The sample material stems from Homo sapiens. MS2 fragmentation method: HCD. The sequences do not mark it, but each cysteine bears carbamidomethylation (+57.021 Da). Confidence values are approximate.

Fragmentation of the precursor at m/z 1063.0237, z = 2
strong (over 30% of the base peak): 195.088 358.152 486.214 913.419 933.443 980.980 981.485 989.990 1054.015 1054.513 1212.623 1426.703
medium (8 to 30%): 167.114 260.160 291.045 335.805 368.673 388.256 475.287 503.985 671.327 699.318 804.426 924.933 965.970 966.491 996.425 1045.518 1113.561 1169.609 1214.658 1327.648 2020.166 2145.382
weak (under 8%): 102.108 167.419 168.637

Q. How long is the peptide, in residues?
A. Number of residues: 18.

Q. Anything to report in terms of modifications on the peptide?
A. Modifications to report: none.

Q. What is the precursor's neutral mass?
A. 2124.033 Da; that is (m/z − 1.00728) times 2.

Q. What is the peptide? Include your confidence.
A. GHYQNVVDVREEHSSKLQ
Estimated confidence: 0.99

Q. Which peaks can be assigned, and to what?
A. 195.088 b2, 260.160 y2, 358.152 b3, 388.256 y3, 475.287 y4, 486.214 b4, 671.327 a6, 699.318 b6, 913.419 b8, 924.933 b16-NH3²⁺, 933.443 b16²⁺, 965.970 y16²⁺, 980.980 b17-H2O²⁺, 981.485 b17-NH3²⁺, 989.990 b17²⁺, 1054.015 precursor-H2O²⁺, 1054.513 precursor-NH3²⁺, 1113.561 y9, 1212.623 y10, 1327.648 y11, 1426.703 y12

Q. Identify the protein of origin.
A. Semenogelin-2 (SEMG2, Q02383), residues 218 to 235.

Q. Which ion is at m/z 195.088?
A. The m/z 195.088 peak is b2, meaning the first 2 residues (GH), charge 1+.

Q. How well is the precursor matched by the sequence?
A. m/z (calc) = 1063.0247; error = -0.9 ppm.

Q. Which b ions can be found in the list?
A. b2, b3, b4, b6, b8, b16 and b17.